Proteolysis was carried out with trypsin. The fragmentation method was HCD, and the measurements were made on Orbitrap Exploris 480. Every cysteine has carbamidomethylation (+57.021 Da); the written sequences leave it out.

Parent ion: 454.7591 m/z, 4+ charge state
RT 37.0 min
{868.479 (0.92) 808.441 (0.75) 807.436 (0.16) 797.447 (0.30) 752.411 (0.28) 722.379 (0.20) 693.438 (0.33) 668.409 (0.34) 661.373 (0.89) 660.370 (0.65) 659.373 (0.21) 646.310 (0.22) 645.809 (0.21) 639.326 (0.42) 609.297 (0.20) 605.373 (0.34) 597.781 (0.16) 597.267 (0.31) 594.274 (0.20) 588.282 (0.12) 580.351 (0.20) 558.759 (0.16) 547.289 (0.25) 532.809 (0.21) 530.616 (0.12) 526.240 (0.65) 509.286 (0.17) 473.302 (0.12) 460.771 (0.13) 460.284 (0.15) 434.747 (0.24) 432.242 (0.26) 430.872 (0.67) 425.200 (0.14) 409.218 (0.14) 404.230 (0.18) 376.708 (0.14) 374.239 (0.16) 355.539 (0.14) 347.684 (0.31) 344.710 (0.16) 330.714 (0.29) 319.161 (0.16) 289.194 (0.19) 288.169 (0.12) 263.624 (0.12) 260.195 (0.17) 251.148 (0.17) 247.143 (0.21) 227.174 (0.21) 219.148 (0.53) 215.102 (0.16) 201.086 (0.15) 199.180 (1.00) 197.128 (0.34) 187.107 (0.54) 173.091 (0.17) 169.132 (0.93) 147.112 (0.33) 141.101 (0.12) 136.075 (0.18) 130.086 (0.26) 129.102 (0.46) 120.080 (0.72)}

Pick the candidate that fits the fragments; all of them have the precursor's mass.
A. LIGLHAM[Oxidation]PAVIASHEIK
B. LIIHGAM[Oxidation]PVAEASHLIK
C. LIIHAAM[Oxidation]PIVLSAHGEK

B, sequence LIIHGAM[Oxidation]PVAEASHLIK. How many b and y ions match? 10 for A, 14 for B and 4 for C.

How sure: 99%
Assignments:
199.180	a2
868.479	y8
129.102	y1-H2O
605.373	b6
668.409	y6
147.112	y1
797.447	y7
752.411	b7
130.086	y1-NH3
434.747	y8^2
532.809	y10^2
227.174	b2
580.351	y5-NH3
722.379	b14^2
260.195	y2
409.218	int. ASHL
355.539	y10^3
376.708	b7^2
530.616	y15^3